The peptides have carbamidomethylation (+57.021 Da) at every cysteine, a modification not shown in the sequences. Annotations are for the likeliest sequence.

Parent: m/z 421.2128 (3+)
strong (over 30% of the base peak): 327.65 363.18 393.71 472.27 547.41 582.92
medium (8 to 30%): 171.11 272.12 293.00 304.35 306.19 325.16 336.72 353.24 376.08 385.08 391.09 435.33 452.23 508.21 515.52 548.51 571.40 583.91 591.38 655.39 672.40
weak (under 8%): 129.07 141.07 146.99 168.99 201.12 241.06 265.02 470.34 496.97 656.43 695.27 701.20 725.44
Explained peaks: [(146.99, "y1 +K"), (508.21, "y4 +DVM[+15.9949]"), (655.39, "y5 +F"), (265.02, "y6 3+ +H"), (496.97, "y8 2+ +SL"), (547.41, "y9 2+ +T"), (582.92, "y10 2+ +A"), (168.99, "b2 +PA"), (470.34, "b5 +TSL"), (304.35, "b6 2+ +H"), (435.33, "b8 2+ +FD"), (129.07, "y1-H2O"), (452.23, "b5-H2O"), (141.07, "a2"), (656.43, "y5 iso1")]
Leading candidate: PATSLHFDVM[+15.9949]K
Confidence in the match: 99%
Precursor error: -0.5 ppm
Matched intensity: 29%
Cleavages seen: 8 of 10
Neutral mass: 1260.617 Da
Termini: one end was not made by the enzyme

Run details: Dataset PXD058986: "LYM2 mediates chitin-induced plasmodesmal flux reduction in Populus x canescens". Sample from Populus tremula x Populus alba. The study asks whether poplar LYM2 paralogs and PcLYM2-2 splice variants are made as proteins and bind chitin. Leaf protein extracts of soil-grown grey poplar were enriched on chitin magnetic beads, and the pull-downs were separated by SDS-PAGE, digested in-gel and analysed by LC-MS/MS; there is no control group. Sample conditions: strain: INRA 717-1B4; material: leaf; extract: chitin bead affinity pull-down, SDS-PAGE gel slice in-gel tryptic digest. Enzyme: trypsin. Acquisition was done on LTQ Orbitrap Velos. MS2 resolution: low (0.5 m/z tolerance).